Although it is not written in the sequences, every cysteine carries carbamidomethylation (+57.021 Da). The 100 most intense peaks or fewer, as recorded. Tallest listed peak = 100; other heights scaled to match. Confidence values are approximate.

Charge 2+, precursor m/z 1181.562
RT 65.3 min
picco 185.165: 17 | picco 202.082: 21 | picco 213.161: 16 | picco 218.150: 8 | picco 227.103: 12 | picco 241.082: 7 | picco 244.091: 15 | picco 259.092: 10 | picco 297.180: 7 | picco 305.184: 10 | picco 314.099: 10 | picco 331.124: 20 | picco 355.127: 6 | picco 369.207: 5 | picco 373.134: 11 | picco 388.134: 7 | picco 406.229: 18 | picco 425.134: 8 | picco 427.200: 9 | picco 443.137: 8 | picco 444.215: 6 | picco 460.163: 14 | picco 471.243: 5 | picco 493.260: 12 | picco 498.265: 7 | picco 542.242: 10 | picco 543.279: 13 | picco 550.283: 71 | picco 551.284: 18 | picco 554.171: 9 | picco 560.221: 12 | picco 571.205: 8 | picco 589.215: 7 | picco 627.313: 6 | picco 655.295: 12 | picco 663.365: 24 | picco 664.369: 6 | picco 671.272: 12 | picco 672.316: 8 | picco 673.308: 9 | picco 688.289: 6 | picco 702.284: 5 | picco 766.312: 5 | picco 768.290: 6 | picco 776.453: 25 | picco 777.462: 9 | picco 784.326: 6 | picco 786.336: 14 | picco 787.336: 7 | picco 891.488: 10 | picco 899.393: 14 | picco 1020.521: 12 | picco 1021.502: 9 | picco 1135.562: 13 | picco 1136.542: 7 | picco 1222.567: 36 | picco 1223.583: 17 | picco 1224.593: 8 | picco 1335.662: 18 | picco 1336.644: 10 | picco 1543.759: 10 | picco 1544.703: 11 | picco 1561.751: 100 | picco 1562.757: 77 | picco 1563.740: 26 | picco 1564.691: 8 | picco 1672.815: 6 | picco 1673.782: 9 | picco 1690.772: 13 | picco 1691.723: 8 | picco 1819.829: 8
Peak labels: 1561.75 -> y15, 1562.76 -> y15 iso1, 550.28 -> y6, 1222.57 -> y12, 776.45 -> y8, 663.37 -> y7, 202.08 -> int. SN, 331.12 -> int. SNE, 406.23 -> y4, 551.28 -> y6 iso1, 1335.66 -> y13, 185.17 -> a2, 213.16 -> b2, 244.09 -> int. NE, 460.16 -> int. SNEE, 1135.56 -> y11, 1690.77 -> y16, 543.28 -> b5, 227.10 -> int. EP, 655.30 -> b6-NH3, 493.26 -> y5, 1020.52 -> y10, 373.13 -> int. NEE, 1544.70 -> y15-NH3, 1543.76 -> y15-H2O, 542.24 -> int. PELSD, 259.09 -> int. EE, 891.49 -> y9, 305.18 -> y3, 777.46 -> y8 iso1, 1673.78 -> y16-NH3, 672.32 -> b6, 1819.83 -> y17, 218.15 -> y2, 241.08 -> int. EE-H2O, 388.13 -> int. EEE, 784.33 -> b7-NH3, 355.13 -> int. NEE-H2O, 1672.82 -> y16-H2O, 664.37 -> y7 iso1, 471.24 -> int. EDLI
Proposed sequence: VLSNEEEPELSDEDLIGSTSAK
How sure: very strong
PTMs: none; Formula: C98H160N24O43; Share of listed intensity explained: 73%; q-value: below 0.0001; Protein's organism: Streptococcus pneumoniae; Observed mass: 2361.109 Da; Residues the ladder does not order: V1-L2, S3-E5, P8-E9, A21-K22

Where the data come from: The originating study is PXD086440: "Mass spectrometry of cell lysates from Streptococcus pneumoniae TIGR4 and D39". Species in the dataset: Streptococcus pneumoniae TIGR4 and Streptococcus pneumoniae D39. The sample: strain: D39; genotype: wild type; material: cell lysate; extract: size-exclusion fractions 4-5, >10 kDa, SDS-PAGE band. The proteins had been digested by trypsin. The instrument used was Q Exactive HF.